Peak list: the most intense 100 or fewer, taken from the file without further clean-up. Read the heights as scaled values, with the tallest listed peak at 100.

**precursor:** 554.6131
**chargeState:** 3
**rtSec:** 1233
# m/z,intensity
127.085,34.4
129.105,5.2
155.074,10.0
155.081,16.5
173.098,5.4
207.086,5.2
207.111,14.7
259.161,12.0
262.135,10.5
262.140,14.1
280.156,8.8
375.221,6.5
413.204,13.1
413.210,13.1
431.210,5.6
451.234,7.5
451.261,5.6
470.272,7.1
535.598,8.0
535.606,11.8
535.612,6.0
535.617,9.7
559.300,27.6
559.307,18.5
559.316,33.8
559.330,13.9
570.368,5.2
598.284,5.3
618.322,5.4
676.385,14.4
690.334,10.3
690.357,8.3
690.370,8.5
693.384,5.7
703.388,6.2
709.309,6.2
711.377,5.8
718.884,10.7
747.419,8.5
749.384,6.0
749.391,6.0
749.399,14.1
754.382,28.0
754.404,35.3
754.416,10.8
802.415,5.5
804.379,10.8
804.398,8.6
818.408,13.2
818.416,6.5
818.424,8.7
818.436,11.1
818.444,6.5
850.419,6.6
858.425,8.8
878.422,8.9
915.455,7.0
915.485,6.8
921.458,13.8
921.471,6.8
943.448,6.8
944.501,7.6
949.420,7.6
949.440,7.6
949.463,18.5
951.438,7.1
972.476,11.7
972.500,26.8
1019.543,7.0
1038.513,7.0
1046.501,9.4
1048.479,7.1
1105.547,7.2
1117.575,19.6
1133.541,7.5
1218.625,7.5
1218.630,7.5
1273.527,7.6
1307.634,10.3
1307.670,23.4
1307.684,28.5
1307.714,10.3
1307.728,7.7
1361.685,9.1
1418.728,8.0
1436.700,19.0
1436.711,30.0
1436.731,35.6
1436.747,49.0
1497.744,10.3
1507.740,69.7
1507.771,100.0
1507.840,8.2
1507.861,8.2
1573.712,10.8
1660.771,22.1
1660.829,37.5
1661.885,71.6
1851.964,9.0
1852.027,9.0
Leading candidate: GPAELRSFNMPSLDK
Chance of being right: 99%
Molecular formula: C72H116N20O23S | Theoretical neutral mass: 1660.8243 Da | Intensity explained: 28% | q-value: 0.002 | Neutral mass: 1660.817 Da | Stretches of unproven order: L5-R6, P11-S12, D14-K15
Identified fragments: 127.09 is a2, 155.08 is b2, 262.14 is y2, 280.16 is y5 2+, 375.22 is y3, 413.20 is int(PSLD), 470.27 is int(AELR), 535.61 is y14 3+, 559.31 is y5, 690.36 is y6, 711.38 is b7, 754.38 is y13 2+, 804.40 is y7, 944.50 is a9, 972.50 is b9, 1038.51 is y9, 1307.68 is y11, 1418.73 is y12-H2O, 1436.71 is y12, 1497.74 is b14-H2O, 1507.77 is y13

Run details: Sample species: Homo sapiens. Sample conditions: run type: fraction series; material: HLA-homozygous B lymphoblastoid cells; medium: RPMI with 15% fetal bovine serum and sodium pyruvate; extract: HLA-DQ-bound peptides (SPVL3 antibody affinity eluate); fraction: RP-HPLC fraction 21. Was there a digestion step? No, the peptides were measured without protease treatment. Measured on TripleTOF 5600.